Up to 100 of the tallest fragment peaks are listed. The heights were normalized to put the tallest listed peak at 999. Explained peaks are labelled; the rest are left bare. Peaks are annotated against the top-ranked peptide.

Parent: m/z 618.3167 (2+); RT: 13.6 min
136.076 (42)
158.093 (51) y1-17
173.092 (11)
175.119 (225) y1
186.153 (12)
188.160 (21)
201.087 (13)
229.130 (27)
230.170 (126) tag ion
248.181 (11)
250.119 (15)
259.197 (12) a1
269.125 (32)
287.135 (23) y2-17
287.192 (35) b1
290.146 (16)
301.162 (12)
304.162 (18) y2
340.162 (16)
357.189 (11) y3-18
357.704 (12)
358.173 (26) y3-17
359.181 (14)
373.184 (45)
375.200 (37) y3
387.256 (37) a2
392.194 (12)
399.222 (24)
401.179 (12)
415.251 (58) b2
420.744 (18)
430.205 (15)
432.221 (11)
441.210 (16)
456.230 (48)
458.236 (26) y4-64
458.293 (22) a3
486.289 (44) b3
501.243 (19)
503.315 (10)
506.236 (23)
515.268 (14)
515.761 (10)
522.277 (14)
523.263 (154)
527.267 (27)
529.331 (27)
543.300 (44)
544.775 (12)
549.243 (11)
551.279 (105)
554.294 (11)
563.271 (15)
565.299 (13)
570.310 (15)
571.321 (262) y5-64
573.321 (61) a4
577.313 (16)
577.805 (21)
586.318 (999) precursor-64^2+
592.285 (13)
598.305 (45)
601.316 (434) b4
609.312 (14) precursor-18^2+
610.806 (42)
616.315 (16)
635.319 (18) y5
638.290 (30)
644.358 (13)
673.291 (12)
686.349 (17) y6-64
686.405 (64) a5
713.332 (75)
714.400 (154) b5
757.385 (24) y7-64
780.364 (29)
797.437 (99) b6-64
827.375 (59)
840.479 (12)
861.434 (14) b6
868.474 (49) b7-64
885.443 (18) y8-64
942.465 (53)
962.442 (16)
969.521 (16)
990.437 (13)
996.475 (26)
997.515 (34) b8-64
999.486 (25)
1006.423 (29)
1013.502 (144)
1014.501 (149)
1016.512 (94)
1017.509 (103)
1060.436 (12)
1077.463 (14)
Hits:
1. [TMT6plex]-GQADLM[Oxidation]AER [0.99]
Mods: a TMT 6/10/11-plex tag on the N-terminus and oxidation on M6; Formula: C47[13C]4H87N14[15N]O18S; Precursor mass error: +0.8 ppm; Bond coverage: 8 of 8; Source protein: Synaptic vesicle glycoprotein 2B (Sv2b, Q63564); Location: 76-84; Protein's organism: Rattus norvegicus

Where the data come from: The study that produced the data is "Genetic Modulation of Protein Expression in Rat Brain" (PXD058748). Species sampled: Rattus norvegicus. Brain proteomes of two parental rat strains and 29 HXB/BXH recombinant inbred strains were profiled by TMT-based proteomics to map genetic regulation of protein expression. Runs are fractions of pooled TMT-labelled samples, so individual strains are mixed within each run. Sample conditions: material: whole brain. Proteolysis: trypsin. These are HCD spectra acquired on Orbitrap Fusion.